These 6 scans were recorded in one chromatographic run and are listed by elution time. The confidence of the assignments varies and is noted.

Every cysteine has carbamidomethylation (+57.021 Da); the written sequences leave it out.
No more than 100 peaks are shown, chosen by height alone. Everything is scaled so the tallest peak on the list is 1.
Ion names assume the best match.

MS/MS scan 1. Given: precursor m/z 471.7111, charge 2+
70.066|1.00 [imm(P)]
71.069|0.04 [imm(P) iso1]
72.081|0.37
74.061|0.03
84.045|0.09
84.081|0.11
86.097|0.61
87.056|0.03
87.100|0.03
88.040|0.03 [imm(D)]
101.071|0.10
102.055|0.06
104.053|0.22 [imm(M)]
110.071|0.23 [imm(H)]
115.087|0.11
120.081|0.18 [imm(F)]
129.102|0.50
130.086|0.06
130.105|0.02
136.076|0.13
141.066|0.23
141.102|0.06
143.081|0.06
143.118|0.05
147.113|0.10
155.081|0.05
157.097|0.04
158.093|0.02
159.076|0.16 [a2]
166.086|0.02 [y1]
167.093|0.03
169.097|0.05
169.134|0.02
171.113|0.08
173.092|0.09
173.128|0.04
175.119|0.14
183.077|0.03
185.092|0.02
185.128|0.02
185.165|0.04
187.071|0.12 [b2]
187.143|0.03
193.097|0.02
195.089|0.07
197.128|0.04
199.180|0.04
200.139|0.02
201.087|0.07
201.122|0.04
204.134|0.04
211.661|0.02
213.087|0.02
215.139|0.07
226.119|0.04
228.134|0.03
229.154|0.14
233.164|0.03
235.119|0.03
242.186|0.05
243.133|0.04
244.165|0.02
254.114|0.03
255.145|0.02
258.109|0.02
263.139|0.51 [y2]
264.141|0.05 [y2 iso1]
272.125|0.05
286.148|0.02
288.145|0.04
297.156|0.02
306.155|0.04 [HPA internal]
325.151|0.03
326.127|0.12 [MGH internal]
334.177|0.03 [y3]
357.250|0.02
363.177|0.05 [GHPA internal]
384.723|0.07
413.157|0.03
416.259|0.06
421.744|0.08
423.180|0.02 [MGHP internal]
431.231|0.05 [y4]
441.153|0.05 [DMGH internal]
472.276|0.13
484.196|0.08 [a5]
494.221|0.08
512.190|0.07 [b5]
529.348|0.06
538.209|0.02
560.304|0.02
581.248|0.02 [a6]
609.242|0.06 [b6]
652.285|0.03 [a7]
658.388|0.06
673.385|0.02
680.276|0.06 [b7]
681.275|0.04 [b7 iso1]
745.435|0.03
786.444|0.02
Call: ADMGHPAPF
Confidence: tentative
Alternative assignments: n/a
Precursor neutral mass: 941.408 Da

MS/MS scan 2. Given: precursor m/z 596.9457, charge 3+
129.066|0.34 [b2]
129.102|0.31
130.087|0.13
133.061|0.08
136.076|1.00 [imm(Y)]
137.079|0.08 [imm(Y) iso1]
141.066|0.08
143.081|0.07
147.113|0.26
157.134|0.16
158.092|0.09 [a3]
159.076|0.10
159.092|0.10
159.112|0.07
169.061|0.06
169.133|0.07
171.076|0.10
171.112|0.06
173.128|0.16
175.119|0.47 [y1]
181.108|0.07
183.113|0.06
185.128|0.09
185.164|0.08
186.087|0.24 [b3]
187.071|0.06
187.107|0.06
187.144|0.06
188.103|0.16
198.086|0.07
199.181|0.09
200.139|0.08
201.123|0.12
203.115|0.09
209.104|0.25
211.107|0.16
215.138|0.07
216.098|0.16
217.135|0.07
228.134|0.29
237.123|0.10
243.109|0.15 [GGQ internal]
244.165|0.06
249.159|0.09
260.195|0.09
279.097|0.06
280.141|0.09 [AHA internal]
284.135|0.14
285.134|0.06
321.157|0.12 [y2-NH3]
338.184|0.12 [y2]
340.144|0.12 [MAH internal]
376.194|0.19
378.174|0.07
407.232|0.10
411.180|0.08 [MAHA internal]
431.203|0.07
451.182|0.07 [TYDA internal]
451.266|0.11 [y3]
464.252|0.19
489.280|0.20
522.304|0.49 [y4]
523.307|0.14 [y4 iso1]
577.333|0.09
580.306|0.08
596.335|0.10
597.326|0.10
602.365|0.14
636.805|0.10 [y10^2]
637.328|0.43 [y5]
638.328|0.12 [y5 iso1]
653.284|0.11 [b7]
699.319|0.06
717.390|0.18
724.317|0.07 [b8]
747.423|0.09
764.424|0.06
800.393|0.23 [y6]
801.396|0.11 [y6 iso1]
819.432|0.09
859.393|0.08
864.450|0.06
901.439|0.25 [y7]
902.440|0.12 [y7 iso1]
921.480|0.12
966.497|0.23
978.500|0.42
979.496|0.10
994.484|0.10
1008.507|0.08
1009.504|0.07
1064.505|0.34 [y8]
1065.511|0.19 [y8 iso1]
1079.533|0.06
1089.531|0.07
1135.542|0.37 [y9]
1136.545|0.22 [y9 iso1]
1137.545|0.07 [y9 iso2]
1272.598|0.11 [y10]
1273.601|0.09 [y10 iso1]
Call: AGGQMAHAYTYDALYR selected as M+1
Confidence: confident
Alternative assignments: n/a
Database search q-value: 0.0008
Precursor neutral mass: 1787.815 Da (M+1 peak)

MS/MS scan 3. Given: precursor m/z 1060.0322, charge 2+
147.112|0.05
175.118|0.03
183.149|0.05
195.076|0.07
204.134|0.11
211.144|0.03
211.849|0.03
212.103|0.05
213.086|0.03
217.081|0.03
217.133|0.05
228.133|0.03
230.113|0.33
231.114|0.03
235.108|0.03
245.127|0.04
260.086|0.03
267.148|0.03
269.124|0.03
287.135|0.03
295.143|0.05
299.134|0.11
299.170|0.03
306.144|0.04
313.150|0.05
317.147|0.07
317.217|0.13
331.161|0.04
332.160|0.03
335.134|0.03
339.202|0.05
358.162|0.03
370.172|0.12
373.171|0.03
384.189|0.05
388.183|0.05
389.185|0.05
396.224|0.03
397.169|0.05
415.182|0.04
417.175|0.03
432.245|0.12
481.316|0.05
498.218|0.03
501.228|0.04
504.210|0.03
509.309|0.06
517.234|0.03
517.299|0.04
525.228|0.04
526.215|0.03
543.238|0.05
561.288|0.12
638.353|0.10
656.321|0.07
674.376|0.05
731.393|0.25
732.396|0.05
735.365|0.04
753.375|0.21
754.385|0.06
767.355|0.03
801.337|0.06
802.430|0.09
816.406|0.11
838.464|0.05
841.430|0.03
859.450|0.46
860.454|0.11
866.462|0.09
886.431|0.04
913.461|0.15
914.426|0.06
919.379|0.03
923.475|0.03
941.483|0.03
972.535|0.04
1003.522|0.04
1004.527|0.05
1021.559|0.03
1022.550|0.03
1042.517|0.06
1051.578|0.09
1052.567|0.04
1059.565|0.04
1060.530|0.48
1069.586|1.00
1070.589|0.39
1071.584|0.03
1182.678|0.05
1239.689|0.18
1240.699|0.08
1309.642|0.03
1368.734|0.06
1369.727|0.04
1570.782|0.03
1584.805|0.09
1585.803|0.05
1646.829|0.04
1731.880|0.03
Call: not identified
Precursor neutral mass: 2118.050 Da

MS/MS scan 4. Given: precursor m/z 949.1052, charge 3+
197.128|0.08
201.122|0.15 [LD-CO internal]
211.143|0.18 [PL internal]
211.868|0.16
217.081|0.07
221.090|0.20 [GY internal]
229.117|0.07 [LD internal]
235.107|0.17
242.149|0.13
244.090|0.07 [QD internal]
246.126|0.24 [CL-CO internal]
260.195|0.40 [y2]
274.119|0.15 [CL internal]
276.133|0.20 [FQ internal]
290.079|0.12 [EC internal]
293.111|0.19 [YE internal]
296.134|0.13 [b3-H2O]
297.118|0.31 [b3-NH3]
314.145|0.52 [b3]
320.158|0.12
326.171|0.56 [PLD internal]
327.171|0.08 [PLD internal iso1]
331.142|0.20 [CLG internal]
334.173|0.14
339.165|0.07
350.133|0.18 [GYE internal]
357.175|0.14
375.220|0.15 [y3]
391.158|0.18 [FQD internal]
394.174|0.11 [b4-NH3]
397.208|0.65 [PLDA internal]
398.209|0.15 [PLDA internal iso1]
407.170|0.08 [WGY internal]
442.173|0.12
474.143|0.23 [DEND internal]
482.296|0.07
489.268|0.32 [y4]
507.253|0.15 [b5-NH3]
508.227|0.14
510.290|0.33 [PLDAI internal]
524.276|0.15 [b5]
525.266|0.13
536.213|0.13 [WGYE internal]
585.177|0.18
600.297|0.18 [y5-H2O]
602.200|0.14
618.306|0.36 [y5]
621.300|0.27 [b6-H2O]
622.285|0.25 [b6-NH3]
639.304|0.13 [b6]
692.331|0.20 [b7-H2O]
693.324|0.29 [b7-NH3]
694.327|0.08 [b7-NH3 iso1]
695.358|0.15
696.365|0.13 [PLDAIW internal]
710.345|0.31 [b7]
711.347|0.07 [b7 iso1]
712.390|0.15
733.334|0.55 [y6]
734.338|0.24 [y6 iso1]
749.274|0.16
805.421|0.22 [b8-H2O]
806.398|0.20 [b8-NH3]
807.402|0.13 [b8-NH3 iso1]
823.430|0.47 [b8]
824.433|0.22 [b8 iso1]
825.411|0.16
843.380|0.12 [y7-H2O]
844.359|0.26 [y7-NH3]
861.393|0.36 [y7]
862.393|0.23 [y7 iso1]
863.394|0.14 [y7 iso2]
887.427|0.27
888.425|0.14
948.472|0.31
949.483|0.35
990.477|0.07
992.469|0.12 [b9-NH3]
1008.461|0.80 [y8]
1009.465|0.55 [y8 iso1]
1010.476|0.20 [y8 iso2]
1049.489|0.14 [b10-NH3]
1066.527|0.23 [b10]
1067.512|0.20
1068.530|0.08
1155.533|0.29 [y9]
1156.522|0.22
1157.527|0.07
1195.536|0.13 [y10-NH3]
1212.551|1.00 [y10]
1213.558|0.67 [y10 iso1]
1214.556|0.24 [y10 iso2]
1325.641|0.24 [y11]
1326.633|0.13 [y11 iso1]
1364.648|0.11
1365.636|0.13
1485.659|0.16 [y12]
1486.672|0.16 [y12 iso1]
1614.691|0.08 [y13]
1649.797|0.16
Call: QGQPLDAIWGYECLGFFQDENDIK selected as M+2
Confidence: confident
Alternative assignments: n/a
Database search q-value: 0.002
Precursor neutral mass: 2844.294 Da (M+2 peak)

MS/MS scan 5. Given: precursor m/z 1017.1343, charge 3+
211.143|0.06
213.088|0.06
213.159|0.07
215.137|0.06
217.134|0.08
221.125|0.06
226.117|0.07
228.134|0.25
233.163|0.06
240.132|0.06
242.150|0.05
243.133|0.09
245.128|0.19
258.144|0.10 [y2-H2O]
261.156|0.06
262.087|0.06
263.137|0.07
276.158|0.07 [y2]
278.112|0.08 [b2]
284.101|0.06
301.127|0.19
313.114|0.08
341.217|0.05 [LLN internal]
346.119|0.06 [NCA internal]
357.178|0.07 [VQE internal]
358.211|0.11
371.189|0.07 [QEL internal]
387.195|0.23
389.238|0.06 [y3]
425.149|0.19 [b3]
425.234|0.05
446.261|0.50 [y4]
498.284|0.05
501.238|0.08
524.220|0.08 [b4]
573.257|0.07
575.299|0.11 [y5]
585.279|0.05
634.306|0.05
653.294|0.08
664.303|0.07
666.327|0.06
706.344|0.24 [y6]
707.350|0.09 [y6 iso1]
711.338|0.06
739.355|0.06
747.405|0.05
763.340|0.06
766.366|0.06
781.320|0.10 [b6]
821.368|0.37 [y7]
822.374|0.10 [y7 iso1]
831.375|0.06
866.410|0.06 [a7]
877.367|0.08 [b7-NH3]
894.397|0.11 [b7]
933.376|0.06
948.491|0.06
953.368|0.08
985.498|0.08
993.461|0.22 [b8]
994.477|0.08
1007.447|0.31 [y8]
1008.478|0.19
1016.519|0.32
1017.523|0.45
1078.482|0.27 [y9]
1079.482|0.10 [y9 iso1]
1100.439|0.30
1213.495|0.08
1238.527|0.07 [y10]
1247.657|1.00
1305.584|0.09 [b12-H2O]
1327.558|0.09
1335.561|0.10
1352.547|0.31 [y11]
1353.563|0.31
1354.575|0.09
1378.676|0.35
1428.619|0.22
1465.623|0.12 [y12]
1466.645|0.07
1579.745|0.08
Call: YNM[Oxidation]VQELVDGGTFLLNCAWDMEGLEK selected as M+1
Confidence: confident
Alternative assignments: n/a
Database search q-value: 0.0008
Precursor neutral mass: 3048.381 Da (M+1 peak)

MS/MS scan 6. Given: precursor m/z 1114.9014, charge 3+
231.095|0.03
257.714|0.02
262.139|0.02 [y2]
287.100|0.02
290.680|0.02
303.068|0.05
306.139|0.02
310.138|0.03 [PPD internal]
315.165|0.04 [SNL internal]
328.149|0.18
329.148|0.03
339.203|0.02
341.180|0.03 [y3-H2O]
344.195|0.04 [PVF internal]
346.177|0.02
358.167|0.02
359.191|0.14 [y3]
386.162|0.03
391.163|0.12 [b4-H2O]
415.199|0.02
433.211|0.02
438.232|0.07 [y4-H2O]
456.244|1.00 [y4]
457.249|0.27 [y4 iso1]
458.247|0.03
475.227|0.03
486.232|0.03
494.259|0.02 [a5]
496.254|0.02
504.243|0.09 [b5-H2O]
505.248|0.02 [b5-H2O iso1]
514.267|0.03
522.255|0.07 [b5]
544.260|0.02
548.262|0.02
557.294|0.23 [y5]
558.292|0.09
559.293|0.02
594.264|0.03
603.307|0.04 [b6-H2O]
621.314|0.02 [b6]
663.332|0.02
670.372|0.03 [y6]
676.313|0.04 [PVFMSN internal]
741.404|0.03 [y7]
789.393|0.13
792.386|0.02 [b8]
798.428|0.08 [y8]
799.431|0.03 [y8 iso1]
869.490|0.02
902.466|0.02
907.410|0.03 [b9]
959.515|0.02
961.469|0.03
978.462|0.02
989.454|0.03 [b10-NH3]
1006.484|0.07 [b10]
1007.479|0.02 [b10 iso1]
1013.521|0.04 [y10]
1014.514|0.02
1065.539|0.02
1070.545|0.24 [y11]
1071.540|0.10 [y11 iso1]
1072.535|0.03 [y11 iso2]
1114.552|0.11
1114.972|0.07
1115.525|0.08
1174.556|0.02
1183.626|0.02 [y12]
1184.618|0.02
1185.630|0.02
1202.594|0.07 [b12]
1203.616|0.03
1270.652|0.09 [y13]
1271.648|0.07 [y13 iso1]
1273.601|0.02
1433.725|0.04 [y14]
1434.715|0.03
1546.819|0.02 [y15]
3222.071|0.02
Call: ASYSIVGNDVPVFMSNLLYSLGSQGAITPPDK selected as M+2
Confidence: confident
Alternative assignments: n/a
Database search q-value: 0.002
Precursor neutral mass: 3341.682 Da (M+2 peak)

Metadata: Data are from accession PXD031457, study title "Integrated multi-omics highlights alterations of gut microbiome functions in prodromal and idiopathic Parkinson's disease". Recorded for this sample: organism: human gut metagenome; material: feces. The digest was prepared with trypsin. Recorded on Q Exactive HF.